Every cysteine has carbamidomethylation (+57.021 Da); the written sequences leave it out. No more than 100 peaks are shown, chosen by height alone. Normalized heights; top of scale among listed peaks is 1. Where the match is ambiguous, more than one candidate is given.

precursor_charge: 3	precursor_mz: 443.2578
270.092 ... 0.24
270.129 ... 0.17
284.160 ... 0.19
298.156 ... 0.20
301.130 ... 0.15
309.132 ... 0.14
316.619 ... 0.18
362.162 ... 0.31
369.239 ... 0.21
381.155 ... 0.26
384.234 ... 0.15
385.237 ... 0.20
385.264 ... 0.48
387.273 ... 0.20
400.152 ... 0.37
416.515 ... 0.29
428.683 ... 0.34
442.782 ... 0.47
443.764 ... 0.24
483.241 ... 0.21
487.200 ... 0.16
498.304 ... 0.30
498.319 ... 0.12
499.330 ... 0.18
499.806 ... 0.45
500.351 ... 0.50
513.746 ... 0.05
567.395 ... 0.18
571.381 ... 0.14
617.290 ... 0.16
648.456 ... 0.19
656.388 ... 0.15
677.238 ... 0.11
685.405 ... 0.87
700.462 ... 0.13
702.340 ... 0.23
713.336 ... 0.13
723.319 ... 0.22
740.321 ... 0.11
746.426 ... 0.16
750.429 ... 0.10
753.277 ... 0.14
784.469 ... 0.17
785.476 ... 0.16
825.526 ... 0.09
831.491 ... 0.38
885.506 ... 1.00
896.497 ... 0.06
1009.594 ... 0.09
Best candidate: TDIITVDGKPLR
Reliability: 0.90
Elemental formula: C58H102N16O19 | Explained intensity: 23% | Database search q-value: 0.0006 | Protein: Pseudouridine synthase (BruAb2_0201, Q579N9) | Neutral mass: 1326.752 Da | Order not fixed by the main ion series: T1-I3, D7-R12
Peak labels: y6 at 685.41; y7 at 784.47; y8 at 885.51; y9++ at 499.81; y7 isotope at 785.48

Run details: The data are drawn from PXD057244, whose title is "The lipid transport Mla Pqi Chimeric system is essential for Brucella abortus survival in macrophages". The sample analysed here came from Brucella abortus. Sample conditions: material: cell lysate; extract: Strep-tag affinity pull-down of MpcA (MagStrep XT beads). Enzymatic digestion was performed using trypsin. Analysis was carried out on timsTOF Pro.